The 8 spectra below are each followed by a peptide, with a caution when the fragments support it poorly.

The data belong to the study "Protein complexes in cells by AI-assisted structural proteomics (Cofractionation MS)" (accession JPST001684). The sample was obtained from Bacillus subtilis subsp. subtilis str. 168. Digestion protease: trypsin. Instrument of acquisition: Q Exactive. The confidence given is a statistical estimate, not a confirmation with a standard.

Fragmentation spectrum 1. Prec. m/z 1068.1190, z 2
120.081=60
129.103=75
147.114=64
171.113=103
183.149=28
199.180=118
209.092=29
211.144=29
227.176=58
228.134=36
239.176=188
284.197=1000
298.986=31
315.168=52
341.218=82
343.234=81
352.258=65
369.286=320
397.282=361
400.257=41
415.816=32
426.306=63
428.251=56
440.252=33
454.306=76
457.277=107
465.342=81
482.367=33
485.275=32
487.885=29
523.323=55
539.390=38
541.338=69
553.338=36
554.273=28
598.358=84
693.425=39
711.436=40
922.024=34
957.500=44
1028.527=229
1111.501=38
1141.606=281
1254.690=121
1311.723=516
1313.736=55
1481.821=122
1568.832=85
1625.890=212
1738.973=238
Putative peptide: unassigned

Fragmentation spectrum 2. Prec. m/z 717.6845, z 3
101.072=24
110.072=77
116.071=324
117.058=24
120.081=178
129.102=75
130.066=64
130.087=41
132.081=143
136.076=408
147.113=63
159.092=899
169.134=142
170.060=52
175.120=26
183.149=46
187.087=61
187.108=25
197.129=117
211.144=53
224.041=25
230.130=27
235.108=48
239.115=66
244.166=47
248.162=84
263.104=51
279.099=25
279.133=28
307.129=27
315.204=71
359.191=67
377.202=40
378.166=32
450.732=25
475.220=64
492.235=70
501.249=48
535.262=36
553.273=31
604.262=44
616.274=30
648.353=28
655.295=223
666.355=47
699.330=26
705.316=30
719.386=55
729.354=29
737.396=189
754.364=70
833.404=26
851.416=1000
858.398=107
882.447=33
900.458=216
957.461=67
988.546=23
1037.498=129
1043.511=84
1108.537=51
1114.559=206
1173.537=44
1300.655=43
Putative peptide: LGHSGTIAYE[Methyl]AWPVYDETK
Match confidence: 90%
Labelled peaks: y7+ = 851.416; imm(W) = 159.092; imm(Y) = 136.076; y2-NH3++ = 116.071; y5+ = 655.295; b9+ = 900.458; b11+ = 1114.559; b8+ = 737.396; internal-PV-CO = 169.134; y8+ = 1037.498; internal-PV = 197.129; y2+ = 248.162; b10+ = 1043.511; imm(H) = 110.072; y1-H2O+ = 129.102; y6+ = 754.364; y4+ = 492.235; y3-H2O+ = 359.191; internal-PVYD = 475.220; y1+ = 147.113; b8-H2O+ = 719.386; y9+ = 1108.537; internal-AY = 235.108; b7+ = 666.355; internal-PVYDE = 604.262; b12+ = 1300.655; y1-NH3+ = 130.087; y3+ = 377.202; b6-H2O+ = 535.262; b9-H2O+ = 882.447; internal-AYE[Methyl] = 378.166; b6+ = 553.273; internal-PVYDET = 705.316; b7-H2O+ = 648.353; internal-YE[Methyl]-CO = 279.133; internal-YE[Methyl] = 307.129; y11-NH3++ = 699.330; y7-H2O+ = 833.404; b9++ = 450.732; internal-YD = 279.099

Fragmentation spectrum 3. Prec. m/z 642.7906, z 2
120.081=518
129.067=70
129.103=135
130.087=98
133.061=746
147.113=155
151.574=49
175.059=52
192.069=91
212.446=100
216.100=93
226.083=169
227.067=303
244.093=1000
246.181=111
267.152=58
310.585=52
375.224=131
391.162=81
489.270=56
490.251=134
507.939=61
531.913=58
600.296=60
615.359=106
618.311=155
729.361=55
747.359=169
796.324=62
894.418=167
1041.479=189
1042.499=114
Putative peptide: DQFFEQN[Deamidated]EVK
Match confidence: 80%
Alternative assignments: DQFFEQ[Deamidated]NEVK, 20%
The fragments leave the site open.
Labelled peaks under the best match: b2+ = 244.093; imm(F) = 120.081; b2-NH3+ = 227.067; y8+ = 1041.479; b2-H2O+ = 226.083; y6+ = 747.359; y7+ = 894.418; y5+ = 618.311; y1+ = 147.113; y1-H2O+ = 129.103; y4+ = 490.251; y3+ = 375.224; y2+ = 246.181; y1-NH3+ = 130.087; a2+ = 216.100; b3+ = 391.162; y5-H2O+ = 600.296

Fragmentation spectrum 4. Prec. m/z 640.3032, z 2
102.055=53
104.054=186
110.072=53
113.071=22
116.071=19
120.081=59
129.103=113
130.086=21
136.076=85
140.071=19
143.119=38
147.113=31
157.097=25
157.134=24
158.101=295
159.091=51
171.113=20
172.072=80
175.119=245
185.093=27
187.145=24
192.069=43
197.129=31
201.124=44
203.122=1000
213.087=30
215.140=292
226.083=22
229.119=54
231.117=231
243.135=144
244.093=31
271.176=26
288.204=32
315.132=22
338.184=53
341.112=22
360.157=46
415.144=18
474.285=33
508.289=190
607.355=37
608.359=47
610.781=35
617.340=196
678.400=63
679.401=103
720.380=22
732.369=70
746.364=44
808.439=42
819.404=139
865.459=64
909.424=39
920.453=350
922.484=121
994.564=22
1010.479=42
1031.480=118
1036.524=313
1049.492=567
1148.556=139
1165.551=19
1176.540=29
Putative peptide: MVETSDE[Methyl]WIR
Match confidence: 90%
Labelled peaks: a2+ = 203.122; y8+ = 1049.492; y7+ = 920.453; y1+ = 175.119; b2+ = 231.117; y4+ = 617.340; imm(M) = 104.054; y6+ = 819.404; y9+ = 1148.556; y8-H2O+ = 1031.480; y5+ = 732.369; internal-VE = 229.119; imm(E) = 102.055; imm(W) = 159.091; b3+ = 360.157; internal-VE-CO = 201.124; y3+ = 474.285; y2+ = 288.204; y2-NH3+ = 271.176

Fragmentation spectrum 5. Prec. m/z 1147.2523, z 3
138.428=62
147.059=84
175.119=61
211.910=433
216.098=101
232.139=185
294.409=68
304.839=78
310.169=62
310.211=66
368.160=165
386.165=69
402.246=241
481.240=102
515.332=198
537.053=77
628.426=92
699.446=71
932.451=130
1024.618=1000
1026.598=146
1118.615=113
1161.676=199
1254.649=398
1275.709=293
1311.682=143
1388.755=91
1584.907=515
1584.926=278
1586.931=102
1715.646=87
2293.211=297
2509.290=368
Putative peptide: GASC[+71.0371]TITNIGSAGGQW[+31.9898]FTPVINHPEVAILGIGR
Match confidence: 35%
Labelled peaks: y10+ = 1024.618; y24++ = 1254.649; y21+ = 2293.211; y12+ = 1275.709; y15+ = 1584.926; y4+ = 402.246; y11+ = 1161.676; y5+ = 515.332; y2+ = 232.139; b9+ = 932.451; b3+ = 216.098; y7+ = 699.446; internal-PVI = 310.211; y1+ = 175.119

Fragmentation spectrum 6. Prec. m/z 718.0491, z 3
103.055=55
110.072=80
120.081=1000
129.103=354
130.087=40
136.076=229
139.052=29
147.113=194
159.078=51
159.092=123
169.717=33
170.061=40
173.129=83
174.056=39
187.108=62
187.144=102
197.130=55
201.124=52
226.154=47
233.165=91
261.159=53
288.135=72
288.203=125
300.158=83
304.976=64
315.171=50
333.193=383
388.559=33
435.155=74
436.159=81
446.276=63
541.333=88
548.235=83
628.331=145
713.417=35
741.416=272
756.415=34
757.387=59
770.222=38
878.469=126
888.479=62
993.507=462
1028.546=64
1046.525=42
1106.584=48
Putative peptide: AEKGELLFGTIDTW[Dioxidation]LIWK
Match confidence: 85%
Labelled peaks: imm(F) = 120.081; y7+ = 993.507; y2+ = 333.193; y1-H2O+ = 129.103; b7+ = 741.416; y1+ = 147.113; b6+ = 628.331; y6+ = 878.469; imm(W) = 159.092; internal-LF-CO = 233.165; internal-GEL = 300.158; internal-IDTW[Dioxidation] = 548.235; b10-H2O+ = 1028.546; y3+ = 446.276; b8+ = 888.479; internal-LF = 261.159; internal-GT = 159.078; y8+ = 1106.584; y1-NH3+ = 130.087; a7+ = 713.417

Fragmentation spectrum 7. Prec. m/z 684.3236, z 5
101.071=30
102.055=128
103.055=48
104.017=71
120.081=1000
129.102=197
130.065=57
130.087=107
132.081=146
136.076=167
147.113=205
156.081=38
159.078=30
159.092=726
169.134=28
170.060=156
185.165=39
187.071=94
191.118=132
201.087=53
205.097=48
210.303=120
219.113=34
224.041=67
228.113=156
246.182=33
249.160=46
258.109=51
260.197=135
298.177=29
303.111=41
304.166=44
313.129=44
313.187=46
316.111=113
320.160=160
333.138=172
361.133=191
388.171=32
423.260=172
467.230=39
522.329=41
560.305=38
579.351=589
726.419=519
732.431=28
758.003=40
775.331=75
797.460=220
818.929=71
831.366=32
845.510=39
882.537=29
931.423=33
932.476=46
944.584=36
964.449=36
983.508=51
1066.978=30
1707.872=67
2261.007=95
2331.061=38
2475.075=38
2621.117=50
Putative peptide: WC[+71.0371]GAN[+0.9840]GIDKVETLSDHRDMSFGEAFGVYIK
Match confidence: 40%
Labelled peaks: imm(F) = 120.081; imm(W) = 159.092; y5+ = 579.351; y6+ = 726.419; y7+ = 797.460; y1+ = 147.113; y1-H2O+ = 129.102; b2+ = 361.133; a2+ = 333.138; y3+ = 423.260; imm(Y) = 136.076; internal-GVY = 320.160; y2+ = 260.197; internal-AF-CO = 191.118; imm(E) = 102.055; y1-NH3+ = 130.087; internal-AN[+0.9840] = 187.071; internal-EA = 201.087; internal-GEA = 258.109; internal-FG = 205.097; internal-FGV = 304.166; y4+ = 522.329; internal-C[+71.0371]GA = 303.111; internal-FGVY = 467.230; b22-NH3+ = 2475.075; internal-AF = 219.113; internal-AN[+0.9840]-CO = 159.078

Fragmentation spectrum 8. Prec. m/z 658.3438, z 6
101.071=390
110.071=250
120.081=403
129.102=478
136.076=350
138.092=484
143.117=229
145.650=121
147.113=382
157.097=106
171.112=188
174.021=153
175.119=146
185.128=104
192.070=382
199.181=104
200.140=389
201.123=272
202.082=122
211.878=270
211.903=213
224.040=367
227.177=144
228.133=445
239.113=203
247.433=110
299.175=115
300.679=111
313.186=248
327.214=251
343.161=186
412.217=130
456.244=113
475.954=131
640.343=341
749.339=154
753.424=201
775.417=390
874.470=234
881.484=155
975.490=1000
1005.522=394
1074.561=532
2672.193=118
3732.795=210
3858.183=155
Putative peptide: IGRPSELQTSGGGSDANVIAGHGIPTVNLAVGYEQIHTK selected as M+1
Match confidence: 55%
Labelled peaks: y8+ = 975.490; y9+ = 1074.561; y1-H2O+ = 129.102; internal-AVG = 228.133; imm(Q) = 101.071; y1+ = 147.113; imm(Y) = 136.076; b6+ = 640.343; b3+ = 327.214; imm(H) = 110.071; a2+ = 143.117; b7+ = 753.424; b2+ = 171.112; b8+ = 881.484; internal-PTVN = 412.217; internal-SGG = 202.082